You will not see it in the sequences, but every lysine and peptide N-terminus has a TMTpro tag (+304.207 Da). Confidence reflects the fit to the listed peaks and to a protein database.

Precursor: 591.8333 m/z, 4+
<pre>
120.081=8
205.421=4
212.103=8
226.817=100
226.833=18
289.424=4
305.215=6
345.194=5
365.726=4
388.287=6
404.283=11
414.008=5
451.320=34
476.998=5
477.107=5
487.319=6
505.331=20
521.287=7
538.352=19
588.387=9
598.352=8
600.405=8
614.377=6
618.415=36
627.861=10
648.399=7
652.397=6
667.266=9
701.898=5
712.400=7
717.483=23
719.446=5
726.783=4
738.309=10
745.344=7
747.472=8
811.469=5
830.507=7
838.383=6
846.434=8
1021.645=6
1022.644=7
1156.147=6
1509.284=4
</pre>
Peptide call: VTLVPNYYEAVVNM[+15.9949]K (0.99)
Mods: oxidation on M14; Precursor mass error: -0.6 ppm; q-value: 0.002; Protein match: peptidylprolyl isomerase (ppiD, Q6MRQ5); Residues: 188-202; Organism: Bdellovibrio bacteriovorus; Order not fixed by the main ion series: P5-V11
Marked peaks: 618.415 [b(3)]; 451.320 [y(1)]; 717.483 [b(4)]; 505.331 [b(2)]; 404.283 [b(1)]; 738.309 [internal PNYYEA]; 747.472 [y(4)-CH4SO]; 598.352 [y(2)]; 600.405 [b(3)-H2O]; 712.400 [y(3)]; 648.399 [y(3)-CH4SO]; 487.319 [b(2)-H2O]; 305.215 [tag ion]; 811.469 [y(4)]

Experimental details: The sample was taken from Bdellovibrio bacteriovorus HD100. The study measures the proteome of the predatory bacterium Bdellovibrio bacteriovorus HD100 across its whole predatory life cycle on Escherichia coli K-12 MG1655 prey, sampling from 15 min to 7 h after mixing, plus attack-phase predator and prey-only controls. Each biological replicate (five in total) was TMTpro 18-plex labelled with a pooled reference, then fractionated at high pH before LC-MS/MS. Sample details: strain: HD100 and K-12 MG1655; material: cell pellet; genotype: wild type; medium: Ca/HEPES buffer. The enzyme used for digestion was trypsin. Recorded on Orbitrap Fusion Lumos.